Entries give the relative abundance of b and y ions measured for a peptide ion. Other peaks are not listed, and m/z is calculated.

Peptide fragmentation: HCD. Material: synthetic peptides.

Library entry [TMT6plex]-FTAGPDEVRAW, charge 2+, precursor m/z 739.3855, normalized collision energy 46
```
205.10; 3000 (y1)
276.13; 1600 (y2)
377.24; 7700 (b1)
432.24; 1500 (y3)
478.29; 7100 (b2)
531.30; 6499 (y4)
549.32; 6001 (b3)
606.34; 10000 (b4)
660.35; 5298 (y5)
703.40; 200 (b5)
775.37; 500 (y6)
818.42; 8999 (b6)
872.43; 700 (y7)
929.45; 1400 (y8)
947.47; 2700 (b7)
1000.48; 1100 (y9)
1046.54; 600 (b8)
1101.53; 700 (y10)
```

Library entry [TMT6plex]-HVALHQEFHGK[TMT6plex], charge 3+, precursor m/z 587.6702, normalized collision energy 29
```
285.68; 3301 (y3^2)
359.22; 2600 (y4^2)
367.23; 2000 (b1)
376.28; 2300 (y1)
394.24; 2800 (b5^2)
423.74; 900 (y5^2)
433.30; 10000 (y2)
458.27; 5000 (b6^2)
466.30; 1100 (b2)
487.77; 2700 (y6^2)
522.79; 8799 (b7^2)
537.33; 2700 (b3)
556.30; 1400 (y7^2)
570.36; 7100 (y3)
596.33; 4199 (b8^2)
648.36; 800 (y9^2)
650.42; 4800 (b4)
664.86; 2000 (b9^2)
697.89; 1600 (y10^2)
717.42; 4500 (y4)
787.48; 3501 (b5)
846.47; 3601 (y5)
915.54; 1100 (b6)
974.53; 1300 (y6)
1044.58; 1200 (b7)
1111.58; 600 (y7)
1191.65; 1500 (b8)
```

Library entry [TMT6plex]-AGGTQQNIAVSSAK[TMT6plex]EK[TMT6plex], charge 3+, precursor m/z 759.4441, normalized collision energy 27
```
301.21; 2600 (b1)
358.23; 1100 (b2)
376.28; 3601 (y1)
415.25; 1500 (b3)
431.79; 1000 (y3^2)
467.31; 1100 (y4^2)
505.32; 2600 (y2)
510.83; 1801 (y5^2)
516.30; 3899 (b4)
554.34; 3899 (y6^2)
603.88; 2600 (y7^2)
639.40; 3201 (y8^2)
644.36; 5698 (b5)
695.94; 1100 (y9^2)
752.96; 1000 (y10^2)
772.42; 4199 (b6)
816.99; 900 (y11^2)
862.58; 2100 (y3)
881.02; 600 (y12^2)
886.46; 10000 (b7)
931.54; 400 (y13^2)
933.61; 2000 (y4)
951.03; 1700 (b15^2)
960.05; 1801 (y14^2)
988.56; 2000 (y15^2)
999.54; 2900 (b8)
1020.65; 3401 (y5)
1070.58; 3501 (b9)
1107.68; 8799 (y6)
1169.65; 2000 (b10)
1206.75; 4099 (y7)
1256.68; 600 (b11)
1277.78; 5898 (y8)
1343.71; 400 (b12)
1390.87; 900 (y9)
1414.75; 400 (b13)
1504.91; 600 (y10)
1632.97; 400 (y11)
```

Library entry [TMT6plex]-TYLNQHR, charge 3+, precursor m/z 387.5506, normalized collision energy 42
```
156.59; 500 (y2^2)
175.12; 10000 (y1)
312.18; 1400 (y2)
331.22; 9302 (b1)
440.24; 500 (y3)
494.28; 4399 (b2)
554.28; 1000 (y4)
607.37; 600 (b3)
```

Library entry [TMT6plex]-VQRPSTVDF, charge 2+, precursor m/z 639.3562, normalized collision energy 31
```
166.09; 300 (y1)
281.11; 600 (y2)
329.24; 500 (b1)
449.77; 300 (b6^2)
457.30; 300 (b2)
499.30; 900 (b7^2)
556.82; 10000 (b8^2)
613.40; 400 (b3)
665.31; 400 (y6)
821.42; 200 (y7)
898.53; 200 (b6)
949.47; 700 (y8)
997.60; 300 (b7)
1112.63; 300 (b8)
```

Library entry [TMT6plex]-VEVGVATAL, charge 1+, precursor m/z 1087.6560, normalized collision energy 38
```
203.14; 100 (y2)
329.24; 3899 (b1)
458.28; 10000 (b2)
557.35; 3201 (b3)
614.37; 8398 (b4)
713.44; 3799 (b5)
784.48; 2300 (b6)
885.52; 800 (b7)
956.56; 200 (b8)
```

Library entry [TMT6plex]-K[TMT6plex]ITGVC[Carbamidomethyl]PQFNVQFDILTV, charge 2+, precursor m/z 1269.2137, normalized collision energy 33
```
219.13; 300 (y2)
332.22; 200 (y3)
587.43; 1100 (b1)
700.51; 900 (b2)
745.43; 2100 (b9^2)
801.56; 700 (b3)
802.46; 7100 (b10^2)
851.99; 6802 (b11^2)
858.58; 400 (b4)
916.02; 5498 (b12^2)
957.65; 2300 (b5)
989.55; 1600 (b13^2)
1047.07; 10000 (b14^2)
1103.61; 2200 (b15^2)
1117.68; 3301 (b6)
1160.15; 700 (b16^2)
1342.79; 1100 (b8)
1489.86; 600 (b9)
1603.90; 500 (b10)
1702.97; 500 (b11)
```